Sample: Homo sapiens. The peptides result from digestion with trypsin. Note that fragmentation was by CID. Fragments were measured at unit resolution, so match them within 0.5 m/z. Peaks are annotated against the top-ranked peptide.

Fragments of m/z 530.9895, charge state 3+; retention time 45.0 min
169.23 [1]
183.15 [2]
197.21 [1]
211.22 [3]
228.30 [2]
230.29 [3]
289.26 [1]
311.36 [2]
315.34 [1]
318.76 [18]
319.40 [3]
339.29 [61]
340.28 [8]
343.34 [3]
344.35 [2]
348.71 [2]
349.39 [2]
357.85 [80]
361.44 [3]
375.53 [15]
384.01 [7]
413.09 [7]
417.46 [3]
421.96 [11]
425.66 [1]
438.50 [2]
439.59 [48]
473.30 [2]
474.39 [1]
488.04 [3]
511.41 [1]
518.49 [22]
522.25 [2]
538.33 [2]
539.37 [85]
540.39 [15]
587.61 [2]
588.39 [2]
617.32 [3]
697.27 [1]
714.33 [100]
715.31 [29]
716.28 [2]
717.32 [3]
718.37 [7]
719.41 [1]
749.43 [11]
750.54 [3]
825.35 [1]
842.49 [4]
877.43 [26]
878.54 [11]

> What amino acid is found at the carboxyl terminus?
Arginine, written R.

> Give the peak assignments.
617.32 is y(5) | 714.33 is y(6) | 357.85 is y(6)^2 | 842.49 is y(7) | 421.96 is y(7)^2 | 539.37 is b(3) | 318.76 is b(4)^2 | 749.43 is b(5) | 375.53 is b(5)^2 | 877.43 is b(6) | 439.59 is b(6)^2 | 488.04 is b(7)^2 | 348.71 is y(6)-H2O^2 | 518.49 is y(4) or y(9)-NH3^2 | 540.39 is b(3) iso1 | 715.31 is y(6) iso1 | 750.54 is b(5) iso1 | 878.54 is b(6) iso1

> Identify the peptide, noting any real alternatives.
(tmt)-PLVPLQPVTQNR
ID confidence: confident, 99%

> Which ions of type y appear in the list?
y5, y6 and y7.

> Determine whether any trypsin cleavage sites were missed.
No.

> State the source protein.
Plakophilin-2 (PKP2, Q99959), residues 273 to 284.

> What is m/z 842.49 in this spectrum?
The peak at m/z 842.49 comes from y(7), that is, the last 7 residues (QPVTQNR), charge 1+.